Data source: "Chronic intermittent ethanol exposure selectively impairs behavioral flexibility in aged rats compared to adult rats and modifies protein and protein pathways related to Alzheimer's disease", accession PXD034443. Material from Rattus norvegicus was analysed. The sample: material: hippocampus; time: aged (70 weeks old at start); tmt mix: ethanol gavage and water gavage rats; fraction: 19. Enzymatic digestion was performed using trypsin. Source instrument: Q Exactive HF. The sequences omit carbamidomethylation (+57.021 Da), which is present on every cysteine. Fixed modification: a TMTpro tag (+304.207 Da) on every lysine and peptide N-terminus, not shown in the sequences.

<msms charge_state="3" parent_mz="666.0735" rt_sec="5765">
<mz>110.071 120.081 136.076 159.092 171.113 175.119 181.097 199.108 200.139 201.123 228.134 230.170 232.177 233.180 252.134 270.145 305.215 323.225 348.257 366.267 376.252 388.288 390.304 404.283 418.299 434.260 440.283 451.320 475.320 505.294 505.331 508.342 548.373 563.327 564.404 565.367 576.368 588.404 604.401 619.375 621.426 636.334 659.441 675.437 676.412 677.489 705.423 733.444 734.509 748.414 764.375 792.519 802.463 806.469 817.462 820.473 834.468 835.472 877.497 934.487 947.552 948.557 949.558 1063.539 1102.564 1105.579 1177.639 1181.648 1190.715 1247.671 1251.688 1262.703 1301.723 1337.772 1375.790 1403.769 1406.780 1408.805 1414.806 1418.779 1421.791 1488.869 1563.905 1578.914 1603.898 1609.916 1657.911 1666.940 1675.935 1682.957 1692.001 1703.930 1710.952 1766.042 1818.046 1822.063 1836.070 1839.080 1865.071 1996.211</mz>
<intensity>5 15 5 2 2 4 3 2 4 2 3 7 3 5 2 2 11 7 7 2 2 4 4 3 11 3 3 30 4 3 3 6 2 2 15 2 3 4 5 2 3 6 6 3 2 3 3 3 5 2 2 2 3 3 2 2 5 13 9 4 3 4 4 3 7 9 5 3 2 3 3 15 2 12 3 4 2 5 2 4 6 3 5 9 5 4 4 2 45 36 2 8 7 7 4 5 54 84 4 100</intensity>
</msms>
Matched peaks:
| m/z | ion |
|---|---|
| 451.320 | y1 +K |
| 508.342 | y2 +G |
| 621.426 | y3 +L |
| 734.509 | y4 +L |
| 1337.772 | y9 |
| 1408.805 | y10 +A |
| 1578.914 | y12 +GI |
| 418.299 | b1 +L |
| 475.320 | b2 +G |
| 588.404 | b3 +I |
| 659.441 | b4 +A |
| 1262.703 | b9 |
| 1375.790 | b10 +L |
| 1488.869 | b11 +L |
| 604.401 | y3-NH3 |
| 390.304 | a1 |
| 1996.211 | parent |
| 305.215 | cleaved tag |
Sequence: LGIAPQIQDLLGK and a sodium ion in place of a proton (+21.982 Da), position not fixed by the fragments
Chance of being right: 90%